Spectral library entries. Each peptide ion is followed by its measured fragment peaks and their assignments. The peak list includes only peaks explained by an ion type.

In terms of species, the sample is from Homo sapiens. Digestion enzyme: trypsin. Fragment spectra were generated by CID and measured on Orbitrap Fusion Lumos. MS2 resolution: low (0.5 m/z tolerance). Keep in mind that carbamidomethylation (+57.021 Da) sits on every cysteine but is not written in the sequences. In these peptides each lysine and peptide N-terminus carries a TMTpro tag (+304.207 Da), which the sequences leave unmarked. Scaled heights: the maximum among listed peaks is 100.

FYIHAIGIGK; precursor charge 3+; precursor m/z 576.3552
433.34 41 b4++ or y1-H2O
451.38 37 y1
468.88 100 b5++
508.41 98 y2
509.44 13 y2 isotope
525.40 65 b6++
553.91 96 b7++
610.44 43 b8++
621.48 20 y3
678.51 68 y4
679.60 24 y4 isotope
728.51 15 b3
791.63 33 y5
ID confidence: confident, 99%